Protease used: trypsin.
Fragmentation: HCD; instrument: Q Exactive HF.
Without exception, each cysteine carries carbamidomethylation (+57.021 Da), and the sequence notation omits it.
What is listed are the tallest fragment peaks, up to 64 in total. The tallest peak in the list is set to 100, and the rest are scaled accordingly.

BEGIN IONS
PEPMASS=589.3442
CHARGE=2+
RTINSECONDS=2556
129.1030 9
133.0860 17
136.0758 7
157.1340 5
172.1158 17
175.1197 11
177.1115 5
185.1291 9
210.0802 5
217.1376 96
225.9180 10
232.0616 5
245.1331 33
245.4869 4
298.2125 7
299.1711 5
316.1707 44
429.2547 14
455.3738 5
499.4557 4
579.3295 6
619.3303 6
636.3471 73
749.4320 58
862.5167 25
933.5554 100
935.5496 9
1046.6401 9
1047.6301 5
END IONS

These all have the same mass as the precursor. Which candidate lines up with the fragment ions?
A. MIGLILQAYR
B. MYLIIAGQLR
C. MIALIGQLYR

C fits best. Matched fragment ions of the b and y series: 4 for A, 2 for B and 10 for C.

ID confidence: high
Interpreted peaks:
175.1197 y_1
579.3295 y_4
636.3471 y_5
749.4320 y_6
862.5167 y_7
933.5554 y_8
1046.6401 y_9
245.1331 b_2
316.1707 b_3
429.2547 b_4
217.1376 a_2
157.1340 internal IA-CO
185.1291 internal IA
298.2125 internal IAL
299.1711 internal IGQ
136.0758 immonium Y